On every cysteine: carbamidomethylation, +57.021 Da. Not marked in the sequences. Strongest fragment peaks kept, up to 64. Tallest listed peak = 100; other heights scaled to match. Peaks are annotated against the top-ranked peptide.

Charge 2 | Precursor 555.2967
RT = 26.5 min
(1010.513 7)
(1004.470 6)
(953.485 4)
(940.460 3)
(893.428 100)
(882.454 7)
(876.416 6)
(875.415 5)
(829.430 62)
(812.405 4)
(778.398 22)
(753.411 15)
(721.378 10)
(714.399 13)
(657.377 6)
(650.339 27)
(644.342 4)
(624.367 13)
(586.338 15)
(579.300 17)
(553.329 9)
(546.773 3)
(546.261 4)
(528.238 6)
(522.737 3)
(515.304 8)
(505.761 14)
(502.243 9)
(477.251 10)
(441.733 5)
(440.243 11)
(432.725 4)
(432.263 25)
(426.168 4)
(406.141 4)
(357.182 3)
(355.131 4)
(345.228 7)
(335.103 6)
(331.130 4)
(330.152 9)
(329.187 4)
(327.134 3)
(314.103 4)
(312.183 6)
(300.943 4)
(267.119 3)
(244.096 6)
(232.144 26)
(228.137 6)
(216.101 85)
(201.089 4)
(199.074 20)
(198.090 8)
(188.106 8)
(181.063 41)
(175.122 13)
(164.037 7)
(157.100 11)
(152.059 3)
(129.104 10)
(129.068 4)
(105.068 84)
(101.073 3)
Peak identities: 101.073 is imm(Q), 129.104 is a2, 157.100 is b2, 175.122 is y1, 228.137 is b3, 312.183 is y2, 329.187 is a4, 357.182 is b4, 432.725 is y7-H2O²⁺, 440.243 is y3, 441.733 is y7²⁺, 477.251 is y8²⁺, 505.761 is y9²⁺, 553.329 is y4, 624.367 is y5, 753.411 is y6, 882.454 is y7, 953.485 is y8, 1010.513 is y9
Peptide: VGAEEAIQHR
Confidence: 0.99
Formula: C46H76N16O16
Calculated monoisotopic mass: 1108.5625 Da
Matched intensity: 18%
Bond coverage: 9 of 9
Protein match: D-alanine aminotransferase (dat, A0A7Z8CYZ4)
Residues: 164-173

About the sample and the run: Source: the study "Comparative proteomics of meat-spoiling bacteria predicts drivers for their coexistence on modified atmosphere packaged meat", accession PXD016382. Conditions of this sample: material: bacterial cells; medium: meat simulation medium; time: exponential growth phase. The peptides result from digestion with trypsin. The instrument was Q Exactive HF-X, and the fragmentation method was HCD.